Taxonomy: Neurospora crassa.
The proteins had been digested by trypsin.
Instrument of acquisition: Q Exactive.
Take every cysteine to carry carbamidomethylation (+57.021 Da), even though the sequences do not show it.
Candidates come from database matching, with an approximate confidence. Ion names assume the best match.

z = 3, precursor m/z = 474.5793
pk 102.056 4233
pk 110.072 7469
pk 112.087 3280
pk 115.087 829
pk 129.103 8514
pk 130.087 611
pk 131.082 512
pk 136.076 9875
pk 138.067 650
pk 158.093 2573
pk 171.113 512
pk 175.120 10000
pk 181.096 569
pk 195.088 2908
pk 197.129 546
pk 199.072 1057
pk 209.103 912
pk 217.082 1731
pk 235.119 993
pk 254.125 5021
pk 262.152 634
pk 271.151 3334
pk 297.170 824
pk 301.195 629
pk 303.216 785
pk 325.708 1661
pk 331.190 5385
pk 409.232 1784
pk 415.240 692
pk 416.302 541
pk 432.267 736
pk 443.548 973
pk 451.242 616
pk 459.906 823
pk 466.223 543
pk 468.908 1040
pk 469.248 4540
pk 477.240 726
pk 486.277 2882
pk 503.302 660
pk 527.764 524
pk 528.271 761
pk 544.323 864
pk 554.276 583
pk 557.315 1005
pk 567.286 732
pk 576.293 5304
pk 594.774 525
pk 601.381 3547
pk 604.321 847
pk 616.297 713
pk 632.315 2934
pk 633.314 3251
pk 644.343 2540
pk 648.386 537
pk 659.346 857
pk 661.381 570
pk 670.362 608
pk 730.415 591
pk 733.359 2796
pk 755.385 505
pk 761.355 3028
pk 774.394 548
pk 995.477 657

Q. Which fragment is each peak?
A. 102.056 immonium E; 112.087 immonium R-NH3; 136.076 immonium Y; 158.093 y1-NH3; 175.120 y1; 199.072 internal ES-H2O; 217.082 internal ES; 254.125 b2-NH3; 271.151 b2; 331.190 y6++; 415.240 y3-NH3; 432.267 y3; 451.242 b4-H2O; 468.908 parent-NH3+++; 469.248 b4; 477.240 y8++; 486.277 y4-NH3; 503.302 y4; 527.764 y9++; 557.315 y5-NH3; 567.286 y10-H2O++; 576.293 y10++; 604.321 a5; 632.315 b5; 644.343 y6-NH3; 661.381 y6; 733.359 a6; 761.355 b6

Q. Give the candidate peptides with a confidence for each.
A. NRPTYESAATRR
Probability: 0.99

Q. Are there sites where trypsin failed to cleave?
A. n = 1; after R11.